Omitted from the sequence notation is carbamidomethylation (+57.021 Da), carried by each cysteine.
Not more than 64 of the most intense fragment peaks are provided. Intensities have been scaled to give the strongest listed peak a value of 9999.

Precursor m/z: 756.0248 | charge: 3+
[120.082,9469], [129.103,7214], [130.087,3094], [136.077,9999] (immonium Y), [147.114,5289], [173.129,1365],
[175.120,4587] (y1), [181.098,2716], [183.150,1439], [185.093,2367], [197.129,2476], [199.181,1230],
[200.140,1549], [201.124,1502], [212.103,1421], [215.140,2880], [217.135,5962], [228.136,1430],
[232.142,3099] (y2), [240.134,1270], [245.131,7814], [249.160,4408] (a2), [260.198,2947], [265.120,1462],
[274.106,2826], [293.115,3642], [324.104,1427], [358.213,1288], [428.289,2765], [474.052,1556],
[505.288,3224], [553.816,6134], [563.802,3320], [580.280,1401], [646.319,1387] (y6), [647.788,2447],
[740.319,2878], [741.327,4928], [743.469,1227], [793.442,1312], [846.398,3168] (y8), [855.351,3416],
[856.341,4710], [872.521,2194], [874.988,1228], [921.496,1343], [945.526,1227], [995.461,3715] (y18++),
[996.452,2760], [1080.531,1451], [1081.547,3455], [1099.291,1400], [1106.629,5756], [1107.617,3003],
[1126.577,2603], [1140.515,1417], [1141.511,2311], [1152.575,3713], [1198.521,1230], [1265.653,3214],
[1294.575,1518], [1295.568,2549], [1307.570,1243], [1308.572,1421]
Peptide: LYMEARPMEEGLAEAIDDGR - 90%
Chemical formula: C95H152N26O34S2 | Monoisotopic mass: 2265.0406 Da | Error: +5.3 ppm | Share of listed intensity explained: 16% | Bond coverage: 5 of 19 | Source protein: Elongation factor 2 (LOS1, Q9ASR1) | Location: 587-606 | Organism: Arabidopsis thaliana | Measured neutral mass: 2265.053 Da | Order not fixed by the main ion series: L1-Y2, M3-L12, A13-E14, A15-D18

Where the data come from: Sampled organism(s): Arabidopsis thaliana. Soluble proteins from ground 6 DAS seedlings in HEPES buffer, short SDS-PAGE, in-gel trypsin digestion; nanoLC on a 40 cm C18 column, 60 min gradient, Q Exactive HF DDA (top 30). Conditions of this sample: strain: Col-0; genotype: wild type; material: seedlings (cotyledons); treatment: lincomycin; time: 6 days after sowing; extract: soluble protein fraction. Protease: trypsin.